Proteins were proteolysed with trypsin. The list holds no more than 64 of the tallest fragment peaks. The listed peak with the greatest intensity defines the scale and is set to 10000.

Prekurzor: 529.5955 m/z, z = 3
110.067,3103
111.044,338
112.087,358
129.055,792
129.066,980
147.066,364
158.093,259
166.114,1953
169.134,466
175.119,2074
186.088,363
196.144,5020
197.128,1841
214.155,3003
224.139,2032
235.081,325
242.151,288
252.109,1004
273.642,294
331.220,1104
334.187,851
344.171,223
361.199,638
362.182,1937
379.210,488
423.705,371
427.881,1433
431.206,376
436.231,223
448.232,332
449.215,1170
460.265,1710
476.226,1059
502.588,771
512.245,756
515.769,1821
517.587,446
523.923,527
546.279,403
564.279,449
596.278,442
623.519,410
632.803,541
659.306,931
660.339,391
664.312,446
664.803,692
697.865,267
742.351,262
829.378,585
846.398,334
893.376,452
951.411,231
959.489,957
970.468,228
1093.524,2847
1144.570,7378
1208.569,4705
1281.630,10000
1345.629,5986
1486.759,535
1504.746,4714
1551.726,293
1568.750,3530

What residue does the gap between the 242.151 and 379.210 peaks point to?
Observed difference: 137.059. Matching residue: histidine (H). Residue mass: 137.059.

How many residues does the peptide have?
Peptide length = 13 residues.

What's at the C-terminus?
R, that is, arginine.

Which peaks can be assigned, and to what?
mz,ion
1281.630,y11-CH4SO
1144.570,y10-CH4SO
1345.629,y11
1208.569,y10
214.155,a2
175.119,y1
224.139,b2-H2O
166.114,y2(2+)
362.182,b3-NH3
460.265,y3
449.215,y11(3+)
331.220,y2
476.226,b4-NH3
959.489,y8-CH4SO
659.306,y5-NH3
512.245,y8(2+)
664.803,y11-NH3(2+)
361.199,b3-H2O
523.923,prec-NH3(3+)
379.210,b3
893.376,y7-NH3
664.312,y11-H2O(2+)
596.278,y10-NH3(2+)
546.279,b5-H2O
112.087,imm. R-NH3
273.642,b5-H2O(2+)
242.151,b2
158.093,y1-NH3
436.231,internal-IHNA

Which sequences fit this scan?
QIHNALSM(+15.99)SEERR
Chance of being right: 99%
Other candidates: n/a